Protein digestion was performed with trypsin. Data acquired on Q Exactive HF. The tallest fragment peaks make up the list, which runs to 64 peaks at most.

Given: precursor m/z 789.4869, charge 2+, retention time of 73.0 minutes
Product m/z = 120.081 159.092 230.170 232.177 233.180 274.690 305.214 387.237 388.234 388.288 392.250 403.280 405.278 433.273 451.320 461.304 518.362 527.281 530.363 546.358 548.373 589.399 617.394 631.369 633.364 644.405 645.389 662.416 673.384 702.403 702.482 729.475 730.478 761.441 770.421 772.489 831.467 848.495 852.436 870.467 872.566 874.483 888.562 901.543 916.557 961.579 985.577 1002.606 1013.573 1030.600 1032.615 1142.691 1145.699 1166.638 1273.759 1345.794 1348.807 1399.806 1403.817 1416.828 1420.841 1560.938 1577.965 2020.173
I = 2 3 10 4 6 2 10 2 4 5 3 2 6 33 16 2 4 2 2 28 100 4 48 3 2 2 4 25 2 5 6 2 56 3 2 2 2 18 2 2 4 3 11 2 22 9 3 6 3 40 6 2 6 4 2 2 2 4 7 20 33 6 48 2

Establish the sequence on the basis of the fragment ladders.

Precursor m/z 789.4869 at 2+ works out to 1576.959 Da neutral mass.

The y ladder begins at 19.018 (water plus a proton) and is read from the C-terminus:
y1 451.320: +432.302 = K(+304.21)
y2 548.373: +97.053 = P
y3 662.416: +114.043 = N
y4 848.495: +186.079 = W
y5 961.579: +113.084 = L/I
y6 1032.615: +71.036 = A
y7 1145.699: +113.084 = L/I
Delta mass, final y ion to intact peptide (MH+): 432.27 = Q with the terminal +304.21

b series, read from the N-terminus, beginning at a proton (1.007):
b1 433.273: +432.266 = Q with the terminal +304.21
b2 546.358: +113.085 = L/I
b3 617.394: +71.036 = A
b4 730.478: +113.084 = L/I
b5 916.557: +186.079 = W
b6 1030.600: +114.043 = N
Last b ion to MH+ minus water: 529.36 = a gap that fits K(+304.21) + P (order open)

The spectrum is assigned to (tmtpro)-QLALWNPK(tmtpro), calculated mass 1576.959 Da. Caveat: nothing in these steps tells L from I.

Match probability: 99%
Peak assignments: Imm-W = 159.092, tag ion = 305.214, a1 = 405.278, b1 = 433.273, y1 = 451.320, a2 = 518.362, y2-H2O = 530.363, b2 = 546.358, y2 = 548.373, a3 = 589.399, b3 = 617.394, y3-H2O = 644.405, y3-NH3 = 645.389, y3 = 662.416, a4 = 702.482, b4 = 730.478, y4-NH3 = 831.467, y4 = 848.495, a5 = 888.562, b5 = 916.557, y5 = 961.579, a6 = 1002.606, b6-NH3 = 1013.573, b6 = 1030.600, y6 = 1032.615, y7 = 1145.699, precursor = 1577.965